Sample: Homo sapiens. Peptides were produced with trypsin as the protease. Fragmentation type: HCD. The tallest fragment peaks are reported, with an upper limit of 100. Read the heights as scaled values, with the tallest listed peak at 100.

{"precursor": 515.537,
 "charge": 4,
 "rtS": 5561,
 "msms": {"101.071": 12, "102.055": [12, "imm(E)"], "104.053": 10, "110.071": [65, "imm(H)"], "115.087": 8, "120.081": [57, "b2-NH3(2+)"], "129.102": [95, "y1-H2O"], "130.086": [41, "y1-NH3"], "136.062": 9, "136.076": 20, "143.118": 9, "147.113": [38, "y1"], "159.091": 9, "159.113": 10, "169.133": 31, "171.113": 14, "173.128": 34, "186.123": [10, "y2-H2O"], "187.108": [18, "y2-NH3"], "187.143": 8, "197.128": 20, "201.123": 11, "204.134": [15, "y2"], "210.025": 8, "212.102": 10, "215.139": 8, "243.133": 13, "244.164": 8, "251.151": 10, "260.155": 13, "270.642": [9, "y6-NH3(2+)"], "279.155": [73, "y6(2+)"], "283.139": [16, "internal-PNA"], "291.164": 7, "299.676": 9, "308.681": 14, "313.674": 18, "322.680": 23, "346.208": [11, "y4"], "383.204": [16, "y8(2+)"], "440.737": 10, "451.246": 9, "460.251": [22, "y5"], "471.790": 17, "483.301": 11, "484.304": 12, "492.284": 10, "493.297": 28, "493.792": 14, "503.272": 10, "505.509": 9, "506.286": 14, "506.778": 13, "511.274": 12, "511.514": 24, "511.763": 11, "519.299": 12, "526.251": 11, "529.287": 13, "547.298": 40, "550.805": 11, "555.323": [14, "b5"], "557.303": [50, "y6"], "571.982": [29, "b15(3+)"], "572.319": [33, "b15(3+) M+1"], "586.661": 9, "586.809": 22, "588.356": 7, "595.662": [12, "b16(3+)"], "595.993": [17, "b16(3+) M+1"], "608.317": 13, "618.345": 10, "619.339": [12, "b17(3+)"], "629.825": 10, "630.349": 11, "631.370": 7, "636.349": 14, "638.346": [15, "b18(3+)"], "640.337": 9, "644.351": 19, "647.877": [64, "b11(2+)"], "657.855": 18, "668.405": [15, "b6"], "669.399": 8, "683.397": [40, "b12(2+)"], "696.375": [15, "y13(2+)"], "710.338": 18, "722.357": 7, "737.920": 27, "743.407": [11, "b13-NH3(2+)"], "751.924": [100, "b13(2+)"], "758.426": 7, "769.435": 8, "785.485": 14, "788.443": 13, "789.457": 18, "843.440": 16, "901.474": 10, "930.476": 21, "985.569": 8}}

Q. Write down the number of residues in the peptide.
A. Its length is 19 residues.

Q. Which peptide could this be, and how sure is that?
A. VRVAELLLERDAHPNAAGK
How sure: 0.90